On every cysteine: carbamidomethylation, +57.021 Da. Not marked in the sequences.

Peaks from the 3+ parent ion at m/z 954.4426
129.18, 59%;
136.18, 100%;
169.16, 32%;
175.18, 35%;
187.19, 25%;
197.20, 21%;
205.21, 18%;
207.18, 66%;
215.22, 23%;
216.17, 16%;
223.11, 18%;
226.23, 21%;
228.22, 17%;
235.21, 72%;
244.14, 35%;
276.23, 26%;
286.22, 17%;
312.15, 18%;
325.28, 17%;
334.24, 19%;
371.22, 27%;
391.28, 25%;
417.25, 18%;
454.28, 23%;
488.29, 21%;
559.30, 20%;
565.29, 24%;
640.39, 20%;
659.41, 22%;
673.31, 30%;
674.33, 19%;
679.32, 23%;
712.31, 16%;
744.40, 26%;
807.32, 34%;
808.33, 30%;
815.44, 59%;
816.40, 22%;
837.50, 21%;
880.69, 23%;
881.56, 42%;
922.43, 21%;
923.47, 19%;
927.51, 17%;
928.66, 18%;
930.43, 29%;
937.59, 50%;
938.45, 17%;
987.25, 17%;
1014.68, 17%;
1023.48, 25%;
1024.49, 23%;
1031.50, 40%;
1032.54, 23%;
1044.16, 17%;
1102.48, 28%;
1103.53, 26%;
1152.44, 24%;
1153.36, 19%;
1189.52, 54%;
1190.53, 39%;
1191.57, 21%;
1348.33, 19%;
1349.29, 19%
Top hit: YSTEM[Oxidation]M[Oxidation]NVISAGLDKSATDAANAAQNR
Confidence in the match: high
Mods: oxidation on M5 and oxidation on M6 | Chemical formula: C115H189N35O46S2 | Monoisotopic mass: 2860.2967 Da | Precursor mass error: +3.2 ppm | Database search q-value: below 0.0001 | Protein: Outer membrane protein assembly factor BamC (bamC, P0A903) | Location: 197-223 | Observed mass: 2860.306 Da | Residues whose order the peaks leave open: Y1-M6, I9-D14, Q25-N26
Peak identities: 136.18 = imm(Y) | 175.18 = y1 | 223.11 = a2 | 334.24 = b3-H2O | 417.25 = y3 | 488.29 = y4 | 559.30 = y5 | 659.41 = y13++ | 673.31 = y6 | 744.40 = y7 | 815.44 = y8 | 816.40 = y8 M+1 | 880.69 = b16++ or y18++ | 928.66 = y19-H2O++ | 930.43 = y9 | 937.59 = y19++ | 987.25 = y20++ | 1031.50 = y10 | 1032.54 = y10 M+1 | 1044.16 = y21++ | 1102.48 = y11 | 1152.44 = b22++ | 1189.52 = y12 | 1190.53 = y12 M+1

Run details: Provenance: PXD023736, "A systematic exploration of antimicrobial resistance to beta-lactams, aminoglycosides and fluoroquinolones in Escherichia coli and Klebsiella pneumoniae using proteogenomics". Species: Escherichia coli. The sample: material: cell pellet; medium: Mueller-Hinton II broth; time: overnight culture. Protease: trypsin. Instrument used: Orbitrap Fusion Lumos. Fragmentation used: HCD. Fragments were measured at unit resolution, so match them within 0.5 m/z.